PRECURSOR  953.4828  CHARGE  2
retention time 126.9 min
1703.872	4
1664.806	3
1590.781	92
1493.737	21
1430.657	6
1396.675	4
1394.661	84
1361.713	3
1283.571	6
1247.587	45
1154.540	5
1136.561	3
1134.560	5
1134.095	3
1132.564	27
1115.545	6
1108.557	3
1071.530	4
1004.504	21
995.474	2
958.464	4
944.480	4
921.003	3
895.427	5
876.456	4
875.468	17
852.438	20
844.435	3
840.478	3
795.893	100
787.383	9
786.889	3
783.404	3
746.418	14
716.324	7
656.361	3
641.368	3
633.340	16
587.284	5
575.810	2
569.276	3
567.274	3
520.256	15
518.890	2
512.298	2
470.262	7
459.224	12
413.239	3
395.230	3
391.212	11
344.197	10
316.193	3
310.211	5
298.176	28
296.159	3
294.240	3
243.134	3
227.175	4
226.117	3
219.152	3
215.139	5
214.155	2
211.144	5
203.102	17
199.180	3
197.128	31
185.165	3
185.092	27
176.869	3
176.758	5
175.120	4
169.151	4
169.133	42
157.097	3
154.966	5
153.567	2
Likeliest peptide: TTLPVFDQEELLECIR
Assignment confidence: almost certain
Next best: none in contention
PTMs: none
Elemental formula: C84H136N20O28S
Calculated monoisotopic mass: 1904.9554 Da
Precursor mass error: -2.3 ppm
Intensity explained: 85%
From protein: Branched-chain-amino-acid aminotransferase (Bcat1, A0A8C2M2P4)
Position in protein: 187-202
Taxon: Cricetulus griseus
Residues the ladder does not order: C14-I15
Explained peaks: 175.120 -> y1, 391.212 -> y3, 520.256 -> y4, 633.340 -> y5, 746.418 -> y6, 875.468 -> y7, 1004.504 -> y8, 1132.564 -> y9, 1247.587 -> y10, 1394.661 -> y11, 1493.737 -> y12, 1590.781 -> y13, 795.893 -> y13²⁺, 1703.872 -> y14, 852.438 -> y14²⁺, 203.102 -> b2, 316.193 -> b3, 413.239 -> b4, 512.298 -> b5, 1115.545 -> y9-NH3, 786.889 -> y13-H2O²⁺, 787.383 -> y13-NH3²⁺, 185.092 -> b2-H2O, 298.176 -> b3-H2O, 395.230 -> b4-H2O, 641.368 -> b6-H2O, 944.480 -> precursor-H2O²⁺, 169.133 -> int. PV-CO, 197.128 -> int. PV, 199.180 -> int. LL-CO, 211.144 -> int. LP, 215.139 -> int. TL, 227.175 -> int. LL, 243.134 -> int. EL, 310.211 -> int. LPV, 344.197 -> int. PVF, 459.224 -> int. PVFD, 587.284 -> int. PVFDQ, 716.324 -> int. PVFDQE

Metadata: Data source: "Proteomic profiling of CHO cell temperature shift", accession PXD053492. Species sampled: Cricetulus griseus. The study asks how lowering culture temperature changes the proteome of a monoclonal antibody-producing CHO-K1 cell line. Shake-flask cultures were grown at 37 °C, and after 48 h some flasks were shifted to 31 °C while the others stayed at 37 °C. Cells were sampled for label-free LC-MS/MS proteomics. Experimental condition: strain: CHO-K1 (monoclonal antibody producing); material: cells; medium: SFM-II; treatment: 37 °C (no shift). Proteins were digested with trypsin. Note that the data were acquired on Orbitrap Eclipse with HCD fragmentation.